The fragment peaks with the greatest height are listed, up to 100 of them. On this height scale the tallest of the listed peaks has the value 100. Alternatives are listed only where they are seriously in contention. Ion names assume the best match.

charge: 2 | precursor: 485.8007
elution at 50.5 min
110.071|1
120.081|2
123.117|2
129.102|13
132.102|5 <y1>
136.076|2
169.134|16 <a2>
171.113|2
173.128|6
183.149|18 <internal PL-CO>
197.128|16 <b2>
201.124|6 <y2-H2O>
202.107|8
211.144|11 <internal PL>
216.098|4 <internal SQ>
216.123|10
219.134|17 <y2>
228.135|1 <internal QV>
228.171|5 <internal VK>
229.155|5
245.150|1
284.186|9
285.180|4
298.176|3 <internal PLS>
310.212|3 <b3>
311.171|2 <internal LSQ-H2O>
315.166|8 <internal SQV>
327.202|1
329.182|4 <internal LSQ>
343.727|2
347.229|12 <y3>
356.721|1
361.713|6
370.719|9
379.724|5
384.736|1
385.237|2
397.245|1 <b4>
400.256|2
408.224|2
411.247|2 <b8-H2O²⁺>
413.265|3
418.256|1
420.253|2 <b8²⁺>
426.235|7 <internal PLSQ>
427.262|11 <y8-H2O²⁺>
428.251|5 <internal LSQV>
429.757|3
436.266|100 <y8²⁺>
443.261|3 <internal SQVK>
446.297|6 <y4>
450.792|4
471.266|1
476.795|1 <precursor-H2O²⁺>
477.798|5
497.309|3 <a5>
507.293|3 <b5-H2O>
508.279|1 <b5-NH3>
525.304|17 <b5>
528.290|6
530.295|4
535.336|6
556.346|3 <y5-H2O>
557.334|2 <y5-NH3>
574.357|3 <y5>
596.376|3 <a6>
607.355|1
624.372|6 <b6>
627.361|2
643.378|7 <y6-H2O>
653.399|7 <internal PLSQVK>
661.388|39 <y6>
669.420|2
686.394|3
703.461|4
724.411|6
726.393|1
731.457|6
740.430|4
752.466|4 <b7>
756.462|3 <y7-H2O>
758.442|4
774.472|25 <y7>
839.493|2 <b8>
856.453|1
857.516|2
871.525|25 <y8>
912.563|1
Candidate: VPLSQVKSI - 0.99
Modified residues: none
Formula: C44H79N11O13
Calculated mass: 969.5859 Da
Error: +1.0 ppm
Share of listed intensity explained: 72%
Backbone bonds with an ion: 8 of 8
Measured neutral mass: 969.587 Da
Order taken from the database: none

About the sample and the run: Species of origin: Homo sapiens. Experimental condition: extract: HLA-I bound peptides (immunoprecipitation). Keep in mind that nobody digested this sample with a protease before measuring it. How were the spectra acquired? On Orbitrap Fusion Lumos, using HCD.